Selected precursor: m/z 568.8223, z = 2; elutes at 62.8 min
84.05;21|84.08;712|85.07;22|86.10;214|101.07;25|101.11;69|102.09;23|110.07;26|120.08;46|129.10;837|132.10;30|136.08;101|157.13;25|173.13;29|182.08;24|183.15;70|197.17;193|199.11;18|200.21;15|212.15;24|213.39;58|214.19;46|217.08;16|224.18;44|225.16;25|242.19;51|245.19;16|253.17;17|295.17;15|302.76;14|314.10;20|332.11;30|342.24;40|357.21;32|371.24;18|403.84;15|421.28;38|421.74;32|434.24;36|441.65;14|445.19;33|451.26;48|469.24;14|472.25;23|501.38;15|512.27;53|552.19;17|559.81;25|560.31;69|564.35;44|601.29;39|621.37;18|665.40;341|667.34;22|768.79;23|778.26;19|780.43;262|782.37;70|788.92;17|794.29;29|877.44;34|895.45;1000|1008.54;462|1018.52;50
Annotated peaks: 132.10: y1 +L | 295.17: y2 +Y | 451.26: y3 +R | 564.35: y4 +I | 665.40: y5 +T | 780.43: y6 +D | 895.45: y7 +D | 1008.54: y8 +I | 242.19: b2 +KI | 357.21: b3 +D | 472.25: b4 +D | 421.74: b7++ +TIR | 434.24: y3-NH3 | 877.44: y7-H2O | 224.18: b2-H2O | 225.16: b2-NH3 | 101.11: a1 | 214.19: a2 | 559.81: precursor-H2O++ | 560.31: precursor-NH3++ | 217.08: int. DT | 314.10: int. DDT-H2O | 332.11: int. DDT | 371.24: int. TIR | 445.19: int. IDDT | 84.08: Imm-K-NH3 | 86.10: Imm-L/I | 136.08: Imm-Y
Peptide: KIDDTIRYL
Confidence in the match: very strong
PTMs: none
Molecular formula: C51H85N13O16
Theoretical neutral mass: 1135.6237 Da
Organism: Homo sapiens
Order taken from the database: none

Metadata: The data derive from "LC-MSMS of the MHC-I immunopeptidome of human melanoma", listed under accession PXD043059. organism=Homo sapiens. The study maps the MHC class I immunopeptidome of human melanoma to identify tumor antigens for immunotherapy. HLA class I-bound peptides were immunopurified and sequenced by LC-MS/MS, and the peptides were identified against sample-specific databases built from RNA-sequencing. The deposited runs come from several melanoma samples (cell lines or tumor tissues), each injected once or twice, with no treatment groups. Recorded for this sample: extract: MHC class I immunoprecipitated peptides. The peptides went into the measurement without being digested by a protease. Data were collected on orbitrap.